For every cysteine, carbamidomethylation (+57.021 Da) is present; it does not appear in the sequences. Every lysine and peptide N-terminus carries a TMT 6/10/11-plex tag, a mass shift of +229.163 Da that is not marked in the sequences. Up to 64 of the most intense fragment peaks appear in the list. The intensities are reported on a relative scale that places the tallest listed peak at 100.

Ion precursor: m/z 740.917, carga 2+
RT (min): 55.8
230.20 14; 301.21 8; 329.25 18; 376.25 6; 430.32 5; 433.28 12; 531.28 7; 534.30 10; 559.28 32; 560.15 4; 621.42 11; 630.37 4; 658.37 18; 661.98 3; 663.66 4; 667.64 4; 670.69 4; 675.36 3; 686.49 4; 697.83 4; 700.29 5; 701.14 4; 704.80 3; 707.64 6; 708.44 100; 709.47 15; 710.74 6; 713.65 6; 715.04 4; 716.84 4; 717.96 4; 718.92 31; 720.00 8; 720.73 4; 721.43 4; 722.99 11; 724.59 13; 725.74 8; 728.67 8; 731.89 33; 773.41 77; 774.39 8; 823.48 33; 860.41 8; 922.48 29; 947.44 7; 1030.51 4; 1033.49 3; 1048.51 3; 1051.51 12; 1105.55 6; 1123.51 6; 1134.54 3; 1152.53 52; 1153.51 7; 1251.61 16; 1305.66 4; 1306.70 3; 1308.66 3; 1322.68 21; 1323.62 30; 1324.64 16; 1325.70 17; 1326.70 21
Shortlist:
  VTEVDSSTGK (high)
Modifications: only the fixed ones
Formula: C57[13C]8H111N13[15N]2O23
Monoisotopic mass: 1479.8186 Da
Intensity explained: 64%
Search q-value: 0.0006
Measured neutral mass: 1479.819 Da
Identified fragments:
- y1, 376.25
- y2, 433.28
- y3, 534.30
- y4, 621.42
- y5, 708.44
- y6, 823.48
- y7, 922.48
- y8, 1051.51
- y9, 1152.53
- b1, 329.25
- b2, 430.32
- b3, 559.28
- b4, 658.37
- b5, 773.41
- b6, 860.41
- b7, 947.44
- b8, 1048.51
- b9, 1105.55
- y8-H2O, 1033.49
- y9-H2O, 1134.54
- b8-H2O, 1030.51
- a1, 301.21
- a3, 531.28
- a4, 630.37
- p-H2O 2+, 731.89
- b3 iso1, 560.15
- y5 iso1, 709.47
- b5 iso1, 774.39
- y9 iso1, 1153.51

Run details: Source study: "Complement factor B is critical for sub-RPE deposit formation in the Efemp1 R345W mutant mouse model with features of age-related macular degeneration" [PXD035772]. Sample organism: Mus musculus. The protease here was trypsin. Mass spectrometer: Orbitrap Fusion Lumos. Fragmentation method: CID. Fragment tolerance: 0.5 m/z.